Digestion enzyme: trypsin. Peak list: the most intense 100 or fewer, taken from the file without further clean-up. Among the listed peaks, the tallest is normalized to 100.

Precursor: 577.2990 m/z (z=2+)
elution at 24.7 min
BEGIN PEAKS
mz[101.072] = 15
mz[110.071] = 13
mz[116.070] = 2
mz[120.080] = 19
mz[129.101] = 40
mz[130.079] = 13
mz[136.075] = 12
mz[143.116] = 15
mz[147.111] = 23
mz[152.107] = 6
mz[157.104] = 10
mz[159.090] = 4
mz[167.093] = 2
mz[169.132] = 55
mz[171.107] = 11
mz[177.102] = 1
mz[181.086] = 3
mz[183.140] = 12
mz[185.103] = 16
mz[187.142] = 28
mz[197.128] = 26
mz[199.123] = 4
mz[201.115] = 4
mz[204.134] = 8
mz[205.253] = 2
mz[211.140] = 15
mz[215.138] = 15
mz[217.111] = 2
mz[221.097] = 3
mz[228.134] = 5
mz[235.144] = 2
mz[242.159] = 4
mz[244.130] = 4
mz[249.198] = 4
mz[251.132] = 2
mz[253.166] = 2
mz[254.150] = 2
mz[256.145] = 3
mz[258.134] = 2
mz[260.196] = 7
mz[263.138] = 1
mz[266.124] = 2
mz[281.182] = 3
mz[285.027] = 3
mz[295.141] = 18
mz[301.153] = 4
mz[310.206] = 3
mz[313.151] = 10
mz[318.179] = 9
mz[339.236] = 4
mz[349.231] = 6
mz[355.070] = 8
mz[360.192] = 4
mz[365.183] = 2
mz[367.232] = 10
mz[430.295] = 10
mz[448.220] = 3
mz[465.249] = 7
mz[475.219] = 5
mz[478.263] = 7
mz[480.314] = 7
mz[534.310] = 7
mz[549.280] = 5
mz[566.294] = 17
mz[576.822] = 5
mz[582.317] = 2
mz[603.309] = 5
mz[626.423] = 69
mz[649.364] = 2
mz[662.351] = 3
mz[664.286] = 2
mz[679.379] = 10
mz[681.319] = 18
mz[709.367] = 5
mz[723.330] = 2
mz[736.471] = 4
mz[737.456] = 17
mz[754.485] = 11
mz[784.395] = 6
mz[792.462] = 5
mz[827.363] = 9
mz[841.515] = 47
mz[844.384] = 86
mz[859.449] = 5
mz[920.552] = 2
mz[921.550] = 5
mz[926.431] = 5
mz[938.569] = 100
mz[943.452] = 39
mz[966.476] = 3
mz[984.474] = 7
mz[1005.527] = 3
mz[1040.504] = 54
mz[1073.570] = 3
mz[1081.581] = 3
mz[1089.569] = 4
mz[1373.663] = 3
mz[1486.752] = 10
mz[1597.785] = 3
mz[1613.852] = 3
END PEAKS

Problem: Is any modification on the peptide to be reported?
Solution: No, there is none to report.

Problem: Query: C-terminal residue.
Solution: K, that is, lysine.

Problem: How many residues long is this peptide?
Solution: A total of 10 residues.

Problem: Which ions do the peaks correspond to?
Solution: 120.080 [imm. F]; 129.101 [y1-H2O]; 136.075 [imm. Y]; 147.111 [y1]; 204.134 [y2]; 301.153 [y3-NH3]; 318.179 [y3]; 360.192 [int. PVY]; 448.220 [y4-NH3]; 465.249 [y4]; 475.219 [int. PVYD]; 566.294 [y5]; 664.286 [y6-NH3]; 681.319 [y6]; 723.330 [int. PVYDTF]; 827.363 [y7-NH3]; 844.384 [y7]; 926.431 [y8-NH3]; 943.452 [y8]; 1040.504 [y9]

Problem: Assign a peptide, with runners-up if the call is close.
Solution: IPVYDTFNGK, probability 99%
Likely co-fragmented peptide: LTPSQPVGLIK, charge 2, m/z 576.85; its peaks: 215.138 [b2]; 260.196 [y2]; 626.423 [y6]; 754.485 [y7]; 841.515 [y8]; 938.569 [y9]